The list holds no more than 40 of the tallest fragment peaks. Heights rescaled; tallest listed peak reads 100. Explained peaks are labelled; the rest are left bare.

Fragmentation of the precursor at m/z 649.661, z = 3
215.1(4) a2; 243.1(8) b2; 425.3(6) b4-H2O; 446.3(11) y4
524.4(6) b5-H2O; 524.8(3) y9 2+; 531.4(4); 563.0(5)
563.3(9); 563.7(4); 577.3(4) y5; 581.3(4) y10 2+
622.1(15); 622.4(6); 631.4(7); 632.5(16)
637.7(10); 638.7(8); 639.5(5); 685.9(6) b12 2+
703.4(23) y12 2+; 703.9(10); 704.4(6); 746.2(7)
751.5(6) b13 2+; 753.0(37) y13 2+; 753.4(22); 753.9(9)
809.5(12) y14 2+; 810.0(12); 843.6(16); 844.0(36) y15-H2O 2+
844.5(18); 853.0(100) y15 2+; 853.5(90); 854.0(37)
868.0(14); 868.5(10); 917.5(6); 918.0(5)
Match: LESLVEDLIDRSMAPCR
Confidence: 99%
Close rivals: nothing close
Modifications: none
Calculated mass: 1945.9601 Da
Bonds covered: 8 of 16
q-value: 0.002
Source protein: Chaperone protein DnaK (dnaK, A0A1E7YMD0)
Species: Acidithiobacillus caldus
Precursor neutral mass: 1945.961 Da

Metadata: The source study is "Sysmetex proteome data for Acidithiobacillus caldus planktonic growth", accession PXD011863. The sample is from Acidithiobacillus caldus. The sample: material: planktonic cells. Proteolysis was carried out with trypsin. The data come from LTQ Orbitrap Elite. Expect fragment mass errors of up to 0.5 m/z.